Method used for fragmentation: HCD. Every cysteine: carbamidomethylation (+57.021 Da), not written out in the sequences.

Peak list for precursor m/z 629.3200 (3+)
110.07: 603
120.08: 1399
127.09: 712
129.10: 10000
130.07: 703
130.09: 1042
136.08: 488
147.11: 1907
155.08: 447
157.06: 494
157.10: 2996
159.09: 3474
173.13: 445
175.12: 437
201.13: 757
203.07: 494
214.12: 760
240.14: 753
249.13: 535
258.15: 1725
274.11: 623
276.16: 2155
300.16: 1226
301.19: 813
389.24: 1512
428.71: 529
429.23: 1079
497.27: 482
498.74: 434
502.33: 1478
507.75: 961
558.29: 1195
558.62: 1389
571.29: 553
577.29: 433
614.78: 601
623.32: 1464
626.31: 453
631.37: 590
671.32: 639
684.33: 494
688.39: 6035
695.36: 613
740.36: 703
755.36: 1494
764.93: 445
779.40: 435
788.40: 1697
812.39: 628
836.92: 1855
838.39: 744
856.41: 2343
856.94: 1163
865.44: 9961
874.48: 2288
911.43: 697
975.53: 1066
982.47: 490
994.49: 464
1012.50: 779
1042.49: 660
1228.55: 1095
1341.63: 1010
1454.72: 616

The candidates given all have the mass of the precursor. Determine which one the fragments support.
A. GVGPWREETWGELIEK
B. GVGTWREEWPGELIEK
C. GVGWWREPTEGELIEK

A = GVGPWREETWGELIEK. b and y ions with a match: 15 for A, 10 for B and 10 for C.

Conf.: probable, 90%
Assigned peaks:
127.09: int. GP-CO
129.10: a2
130.09: y1-NH3
147.11: y1
155.08: int. GP
157.10: b2
159.09: Imm-W
214.12: b3
258.15: y2-H2O
276.16: y2
300.16: int. GEL
389.24: y3
429.23: y7-NH3++
497.27: int. GPWR
502.33: y4
558.29: y13+++
558.62: y13+++ iso1
623.32: prec-H2O+++
631.37: y5
688.39: y6
695.36: y11++
740.36: b13-H2O++
779.40: y12-H2O++
788.40: y12++
836.92: y13++
865.44: y14++
874.48: y7
975.53: y8
994.49: b9-H2O
1012.50: b9